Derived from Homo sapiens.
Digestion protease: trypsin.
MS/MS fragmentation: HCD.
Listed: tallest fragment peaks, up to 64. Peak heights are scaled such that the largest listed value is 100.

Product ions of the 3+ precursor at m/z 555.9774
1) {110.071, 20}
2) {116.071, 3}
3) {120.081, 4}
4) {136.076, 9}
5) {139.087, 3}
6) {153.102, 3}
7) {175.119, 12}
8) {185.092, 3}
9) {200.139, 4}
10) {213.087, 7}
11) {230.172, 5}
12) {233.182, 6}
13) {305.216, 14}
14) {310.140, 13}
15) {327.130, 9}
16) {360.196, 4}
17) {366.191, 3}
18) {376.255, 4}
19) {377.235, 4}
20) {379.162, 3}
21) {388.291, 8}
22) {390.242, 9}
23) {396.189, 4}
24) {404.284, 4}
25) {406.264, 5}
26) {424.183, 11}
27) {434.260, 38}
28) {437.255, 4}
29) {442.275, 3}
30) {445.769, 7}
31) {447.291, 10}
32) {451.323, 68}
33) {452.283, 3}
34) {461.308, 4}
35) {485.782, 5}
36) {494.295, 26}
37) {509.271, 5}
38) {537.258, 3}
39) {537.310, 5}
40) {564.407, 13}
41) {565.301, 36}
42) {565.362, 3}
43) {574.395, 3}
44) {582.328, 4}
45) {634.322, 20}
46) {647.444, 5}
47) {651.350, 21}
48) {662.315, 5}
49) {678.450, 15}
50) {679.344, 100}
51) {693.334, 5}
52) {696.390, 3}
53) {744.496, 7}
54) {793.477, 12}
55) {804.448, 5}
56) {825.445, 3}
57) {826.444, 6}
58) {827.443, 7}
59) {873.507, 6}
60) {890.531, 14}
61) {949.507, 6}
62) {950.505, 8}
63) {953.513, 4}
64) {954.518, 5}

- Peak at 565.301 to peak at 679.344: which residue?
  The gap is 114.043, which matches asparagine (N), residue mass 114.043.

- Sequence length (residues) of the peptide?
  Number of residues: 9.

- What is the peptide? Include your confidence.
  (+304.21)-EMNPPDNIK(+304.21), 0.99

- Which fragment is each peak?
  185.092	int PD-CO
213.087	int PD
305.216	intact tag
310.140	int PPD
327.130	int PDN
406.264	a1
424.183	int NPPD
434.260	b1
437.255	y5-NH3++
445.769	y5++
451.323	y1
485.782	y6-NH3++
494.295	y6++
537.310	a2
564.407	y2
565.301	b2
651.350	a3
662.315	b3-NH3
678.450	y3
679.344	b3
793.477	y4
873.507	y5-NH3
890.531	y5

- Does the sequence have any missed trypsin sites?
  No.

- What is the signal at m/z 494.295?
  m/z 494.295 represents y6++, namely the last 6 residues (PPDNIK), charge 2+.

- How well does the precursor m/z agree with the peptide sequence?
  Computed m/z 555.9757, giving +3.0 ppm error.